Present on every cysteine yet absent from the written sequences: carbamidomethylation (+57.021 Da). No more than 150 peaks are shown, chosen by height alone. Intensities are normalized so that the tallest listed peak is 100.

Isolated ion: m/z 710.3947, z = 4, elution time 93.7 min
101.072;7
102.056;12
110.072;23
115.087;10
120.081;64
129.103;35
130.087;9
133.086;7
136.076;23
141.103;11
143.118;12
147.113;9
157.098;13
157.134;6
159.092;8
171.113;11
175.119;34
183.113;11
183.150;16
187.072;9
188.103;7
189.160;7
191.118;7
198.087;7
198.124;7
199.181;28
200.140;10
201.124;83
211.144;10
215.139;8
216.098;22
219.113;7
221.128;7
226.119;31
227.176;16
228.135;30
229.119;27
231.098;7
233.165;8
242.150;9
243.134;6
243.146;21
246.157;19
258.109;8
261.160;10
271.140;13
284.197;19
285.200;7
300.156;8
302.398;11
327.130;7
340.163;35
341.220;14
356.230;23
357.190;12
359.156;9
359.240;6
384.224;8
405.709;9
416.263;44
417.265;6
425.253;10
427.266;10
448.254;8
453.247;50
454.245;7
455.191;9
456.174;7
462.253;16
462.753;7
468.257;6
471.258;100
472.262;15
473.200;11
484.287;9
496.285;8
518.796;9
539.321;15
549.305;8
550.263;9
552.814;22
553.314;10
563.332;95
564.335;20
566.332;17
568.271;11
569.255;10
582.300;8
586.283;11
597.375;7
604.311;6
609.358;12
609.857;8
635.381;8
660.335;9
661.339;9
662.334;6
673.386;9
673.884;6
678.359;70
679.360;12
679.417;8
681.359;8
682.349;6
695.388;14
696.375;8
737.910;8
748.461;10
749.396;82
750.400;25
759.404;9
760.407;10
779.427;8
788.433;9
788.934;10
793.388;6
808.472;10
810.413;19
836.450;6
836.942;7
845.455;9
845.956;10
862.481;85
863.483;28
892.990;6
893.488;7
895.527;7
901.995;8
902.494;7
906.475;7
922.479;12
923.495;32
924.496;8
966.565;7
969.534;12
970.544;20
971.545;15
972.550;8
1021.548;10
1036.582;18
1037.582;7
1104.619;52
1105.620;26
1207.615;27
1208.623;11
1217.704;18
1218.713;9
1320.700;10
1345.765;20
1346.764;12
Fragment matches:
ion	m/z
y1 +R	175.119
y2 +A	246.157
y3 +L	359.240
y4 +G	416.263
y5 +F	563.332
y6 +D	678.359
y7 +A	749.396
y8 +L	862.481
y9 +K[+114.0429]	1104.619
y9++	552.814
y10 +I	1217.704
y10++	609.358
y12 +GA	1345.765
y12++	673.386
y13++ +E	737.910
y14++ +T	788.433
y15++ +N	845.455
y16++ +I	901.995
b2 +DL	229.119
b3 +K[+114.0429]	471.258
b5 +PQ	696.375
b6 +N	810.413
b6++	405.709
b7 +L	923.495
b7++	462.253
b8 +L	1036.582
b8++	518.796
y6-NH3	661.339
y14-H2O++	779.427
y15-H2O++	836.450
y15-NH3++	836.942
y16-H2O++	892.990
b3-H2O	453.247
b6-NH3	793.388
b7-NH3	906.475
b9-H2O++	566.332
a2	201.124
GL-CO internal	143.118
GL internal	171.113
EG internal	187.072
NT-CO internal	188.103
NT-H2O internal	198.087
PQ-CO internal	198.124
LL-CO internal	199.181
NL-CO internal	200.140
NT internal	216.098
PQ internal	226.119
LL internal	227.176
NL internal	228.135
TE internal	231.098
GAI internal	242.150
EGA internal	258.109
LAD internal	300.156
PQN internal	340.163
NLL internal	341.220
LK[+114.0429] internal	356.230
TEGA internal	359.156
AIK[+114.0429] internal	427.266
K[+114.0429]PQ internal	468.257
GAIK[+114.0429] internal	484.287
K[+114.0429]PQN internal	582.300
PQNLLI internal	679.417
immonium Q	101.072
immonium E	102.056
immonium F	120.081
y4 iso1	417.265
b7++ iso1	462.753
b3 iso1	472.262
y9++ iso1	553.314
y5 iso1	564.335
y10++ iso1	609.857
y12++ iso1	673.884
y6 iso1	679.360
y7 iso1	750.400
y14++ iso1	788.934
y15++ iso1	845.956
y8 iso1	863.483
y16-H2O++ iso1	893.488
y16++ iso1	902.494
b7 iso1	924.496
b8 iso1	1037.582
y9 iso1	1105.620
y10 iso1	1218.713
y12 iso1	1346.764
Leading candidate: DLK[+114.0429]PQNLLINTEGAIK[+114.0429]LADFGLAR
Confidence: highly likely, 90%
Not ruled out: n/a
Molecular formula: C125H208N36O39
Precursor error: +3.4 ppm
Intensity explained: 70%
Cleavages seen: 20 of 23
Species: Homo sapiens

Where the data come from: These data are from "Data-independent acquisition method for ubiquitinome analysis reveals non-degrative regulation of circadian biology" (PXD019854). The analysed material came from Homo sapiens. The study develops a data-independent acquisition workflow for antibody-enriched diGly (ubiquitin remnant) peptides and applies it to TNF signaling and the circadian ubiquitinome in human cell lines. Sample details: strain: U2OS; material: cells; treatment: MG132 (proteasome inhibitor); dose: 10 µM; time: 4 h; medium: DMEM with 10% fetal bovine serum; extract: diGly (K-ε-GG) antibody enrichment; fraction: pool P1. Peptides were generated by digestion with trypsin. Note that the data were acquired on Q Exactive with HCD fragmentation.